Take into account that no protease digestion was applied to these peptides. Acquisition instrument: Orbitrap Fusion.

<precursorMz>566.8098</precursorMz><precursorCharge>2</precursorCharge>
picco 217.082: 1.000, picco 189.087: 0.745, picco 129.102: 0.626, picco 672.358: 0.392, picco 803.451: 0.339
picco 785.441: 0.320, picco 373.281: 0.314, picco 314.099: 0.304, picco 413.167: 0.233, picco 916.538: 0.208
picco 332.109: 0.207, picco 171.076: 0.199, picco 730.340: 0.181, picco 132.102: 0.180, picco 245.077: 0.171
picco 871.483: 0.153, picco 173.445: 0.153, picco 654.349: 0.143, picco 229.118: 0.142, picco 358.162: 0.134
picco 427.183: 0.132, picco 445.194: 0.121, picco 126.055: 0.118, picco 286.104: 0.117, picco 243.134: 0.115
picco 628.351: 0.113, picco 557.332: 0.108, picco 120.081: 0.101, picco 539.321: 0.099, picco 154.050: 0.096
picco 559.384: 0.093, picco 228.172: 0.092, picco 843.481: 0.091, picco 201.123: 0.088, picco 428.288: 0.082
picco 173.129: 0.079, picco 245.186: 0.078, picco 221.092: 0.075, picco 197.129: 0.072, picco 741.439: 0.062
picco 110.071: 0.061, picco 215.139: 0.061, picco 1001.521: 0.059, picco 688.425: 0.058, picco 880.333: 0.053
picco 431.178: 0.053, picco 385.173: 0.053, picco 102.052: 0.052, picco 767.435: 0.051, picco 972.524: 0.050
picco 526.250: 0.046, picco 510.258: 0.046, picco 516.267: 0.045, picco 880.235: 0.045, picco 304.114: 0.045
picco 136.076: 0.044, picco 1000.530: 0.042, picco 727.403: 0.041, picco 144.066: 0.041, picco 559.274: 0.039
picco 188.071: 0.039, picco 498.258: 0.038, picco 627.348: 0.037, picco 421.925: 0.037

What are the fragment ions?
132.102 (y(1)); 189.087 (a(2)); 217.082 (b(2)); 245.186 (y(2)); 314.099 (int(DES-18)); 332.109 (int(DES)); 358.162 (int(EID)); 373.281 (y(3)); 427.183 (b(4)-18); 428.288 (int(SVKL)); 431.178 (int(DESV)); 445.194 (b(4)); 559.384 (y(5)); 688.425 (y(6)); 785.441 (y(7)-18); 803.451 (y(7)); 916.538 (y(8)); 1001.521 (b(9))

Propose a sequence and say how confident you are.
SEIDESVKLI, high, 99%

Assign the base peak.
At m/z 217.082 the ion is b(2), which denotes the first 2 residues (SE), charge 1+.

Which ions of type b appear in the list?
b2, b4 and b9.